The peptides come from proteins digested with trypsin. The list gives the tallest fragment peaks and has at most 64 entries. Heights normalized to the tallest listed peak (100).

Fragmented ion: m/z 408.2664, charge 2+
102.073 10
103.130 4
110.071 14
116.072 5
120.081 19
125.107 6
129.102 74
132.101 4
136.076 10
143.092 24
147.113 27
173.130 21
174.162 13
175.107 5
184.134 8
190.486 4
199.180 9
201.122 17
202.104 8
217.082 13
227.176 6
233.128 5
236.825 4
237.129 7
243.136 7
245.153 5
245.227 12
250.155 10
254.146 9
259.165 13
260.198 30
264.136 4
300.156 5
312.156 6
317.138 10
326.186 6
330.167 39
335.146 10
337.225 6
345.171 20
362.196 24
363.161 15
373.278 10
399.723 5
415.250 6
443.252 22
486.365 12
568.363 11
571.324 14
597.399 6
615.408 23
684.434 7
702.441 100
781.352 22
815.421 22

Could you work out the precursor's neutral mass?
The value is 814.518 Da, the product of (m/z − 1.00728) and 2.

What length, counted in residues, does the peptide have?
Peptide length = 7 residues.

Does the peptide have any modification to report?
No, none.

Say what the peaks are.
147.113 (y1 +K) | 260.198 (y2 +L) | 373.278 (y3 +L) | 486.365 (y4 +L) | 615.408 (y5 +E) | 702.441 (y6 +S) | 201.122 (b2 +LS) | 330.167 (b3 +E) | 443.252 (b4 +L) | 129.102 (y1-H2O) | 597.399 (y5-H2O) | 684.434 (y6-H2O) | 312.156 (b3-H2O) | 173.130 (a2)

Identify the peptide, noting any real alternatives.
LSELLLK
Match confidence: 0.98

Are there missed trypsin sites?
Zero missed sites.

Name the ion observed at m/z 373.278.
The signal at m/z 373.278 is annotated y3: the last 3 residues (LLK), charge 1+.

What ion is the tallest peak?
m/z: 702.441 | Ion: y6 | Description: the last 6 residues (SELLLK), charge 1+